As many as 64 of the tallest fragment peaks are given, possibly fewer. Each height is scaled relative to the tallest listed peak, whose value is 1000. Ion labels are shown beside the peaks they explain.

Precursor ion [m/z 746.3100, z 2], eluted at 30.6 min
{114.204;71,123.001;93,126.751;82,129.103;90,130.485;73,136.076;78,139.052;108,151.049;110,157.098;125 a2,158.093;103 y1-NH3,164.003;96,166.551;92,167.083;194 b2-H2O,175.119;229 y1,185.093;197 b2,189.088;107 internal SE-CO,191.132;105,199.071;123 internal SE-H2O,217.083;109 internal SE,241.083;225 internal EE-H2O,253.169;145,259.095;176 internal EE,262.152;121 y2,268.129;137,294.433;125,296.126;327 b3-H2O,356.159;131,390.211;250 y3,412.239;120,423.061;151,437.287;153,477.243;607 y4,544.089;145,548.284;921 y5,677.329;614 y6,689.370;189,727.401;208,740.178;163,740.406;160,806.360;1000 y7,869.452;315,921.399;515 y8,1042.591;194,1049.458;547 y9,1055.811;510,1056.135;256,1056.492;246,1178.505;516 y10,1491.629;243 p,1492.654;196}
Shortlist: {"PSEEQDEEASQSR": "fairly high"}
Mods: none
Molecular formula: C57H90N18O29
Calculated mass: 1490.6121 Da
Error: -4.5 ppm
Matched intensity: 61%
Bond coverage: 11 of 12
Protein's organism: Homo sapiens
Measured neutral mass: 1490.605 Da

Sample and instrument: The biological source of the sample is Homo sapiens. These are HCD spectra.